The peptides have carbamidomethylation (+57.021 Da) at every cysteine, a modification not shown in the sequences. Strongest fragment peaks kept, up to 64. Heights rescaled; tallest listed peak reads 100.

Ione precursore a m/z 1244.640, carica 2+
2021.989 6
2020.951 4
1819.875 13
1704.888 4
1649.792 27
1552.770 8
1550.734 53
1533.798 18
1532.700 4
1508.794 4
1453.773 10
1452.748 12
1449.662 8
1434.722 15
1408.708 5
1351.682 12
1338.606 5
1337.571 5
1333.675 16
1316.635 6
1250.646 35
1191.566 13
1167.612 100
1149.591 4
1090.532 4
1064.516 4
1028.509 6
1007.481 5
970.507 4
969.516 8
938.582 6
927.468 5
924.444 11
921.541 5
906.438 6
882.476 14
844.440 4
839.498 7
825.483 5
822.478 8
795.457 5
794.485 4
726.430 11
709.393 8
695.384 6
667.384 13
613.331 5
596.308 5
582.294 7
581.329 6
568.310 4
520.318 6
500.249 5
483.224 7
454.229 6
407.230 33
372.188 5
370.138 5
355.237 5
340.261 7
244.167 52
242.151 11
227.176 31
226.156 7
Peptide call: LIIQSNGLVTTT(ph)PTSSQFLYPK
Posterior probability: 0.98
PTMs: phosphorylation on T12
Elemental formula: C110H179N26O37P
Monoisotopic mass: 2487.2662 Da
Intensity explained: 67%
Cleavages seen: 14 of 21
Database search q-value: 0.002
Source protein: Transcription factor JunD (JUND, P17535)
Species: Homo sapiens
Order not shown by the fragments: S5-N6, G7-L8, T11-T12, P13-T14, S16-Q17, P21-K22
What each peak is:
1167.612	y10
1550.734	y13
244.167	y2
1250.646	y11-H3PO4
407.230	y3
227.176	b2
1649.792	y14
882.476	y7
667.384	y5
1819.875	y16
1452.748	y13-H3PO4
1351.682	y12-H3PO4
242.151	internal-IQ
709.393	b7-NH3
969.516	y8
1449.662	y12
822.478	b8-NH3
839.498	b8
226.156	y2-H2O
340.261	b3
938.582	b9
520.318	y4
355.237	internal-IIQ
372.188	internal-SNGL
921.541	b9-NH3
1532.700	y13-H2O
1149.591	y10-H2O
2020.951	y18

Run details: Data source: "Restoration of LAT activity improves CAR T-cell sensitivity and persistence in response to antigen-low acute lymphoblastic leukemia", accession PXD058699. Derived from Homo sapiens. SDS/TCEP lysis, SP3 digestion with Lys-C/trypsin, TiO2 then Fe-NTA phosphopeptide enrichment, high-pH C18 fractionation into 12 concatenated fractions; SILAC (light/medium/heavy) analysed on Q Exactive HF-X. Digestion was done with trypsin. Recorded on Q Exactive HF-X. Peaks come from MaxQuant's processed lists, in which most multiply charged fragments are given as 1+.